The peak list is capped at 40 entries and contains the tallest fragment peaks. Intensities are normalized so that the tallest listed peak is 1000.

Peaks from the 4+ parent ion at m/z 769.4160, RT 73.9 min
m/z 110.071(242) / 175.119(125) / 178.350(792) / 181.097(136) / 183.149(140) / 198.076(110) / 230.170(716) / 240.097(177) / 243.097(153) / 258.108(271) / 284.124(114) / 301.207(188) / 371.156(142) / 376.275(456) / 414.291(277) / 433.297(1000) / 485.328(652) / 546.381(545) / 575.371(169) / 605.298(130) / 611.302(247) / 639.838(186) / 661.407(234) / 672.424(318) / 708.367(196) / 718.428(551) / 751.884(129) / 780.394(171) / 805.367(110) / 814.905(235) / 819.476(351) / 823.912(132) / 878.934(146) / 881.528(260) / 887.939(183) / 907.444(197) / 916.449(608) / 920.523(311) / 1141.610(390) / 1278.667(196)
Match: [+229.1629]-ALAPADLMEHHSGSQGPLLTTGDLGK[+229.1629]
Chance of being right: 99%
Not ruled out: none close
Modifications: a TMT 6/10/11-plex tag on the N-terminus and a TMT 6/10/11-plex tag on K26
Elemental formula: C128[13C]8H222N34[15N]2O42S
Theoretical neutral mass: 3073.6272 Da
Mass error: +2.5 ppm
Intensity explained: 76%
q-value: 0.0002
From protein: Mediator of RNA polymerase II transcription subunit 1 (MED1, Q15648)
Location: 940-965
Protein's organism: Homo sapiens
Explained peaks: 376.28 y1+ +K[+229.1629] | 433.30 y2+ +G | 546.38 y3+ +L | 661.41 y4+ +D | 718.43 y5+ +G | 819.48 y6+ +T | 920.52 y7+ +T | 301.21 b1+ +[+229.1629]-A | 414.29 b2+ +L | 485.33 b3+ +A | 881.53 b7+ | 1141.61 b9+ +ME | 1278.67 b10+ +H | 639.84 b10++ | 708.37 b11++ +H | 751.88 b12++ +S | 780.39 b13++ +G | 823.91 b14++ +S | 887.94 b15++ +Q | 916.45 b16++ +G | 611.30 b16+++ | 814.91 b14-H2O++ | 878.93 b15-H2O++ | 907.44 b16-H2O++ | 284.12 int(PAD) | 110.07 imm H | 230.17 whole tag

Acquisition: The study covers Homo sapiens and Mus musculus. Sample details: material: patient-derived xenograft tumor; clinical group: ER-positive breast cancer; fraction: 05. Enzyme used for proteolysis: trypsin. Fragmentation was carried out by HCD, with LTQ Orbitrap as the instrument.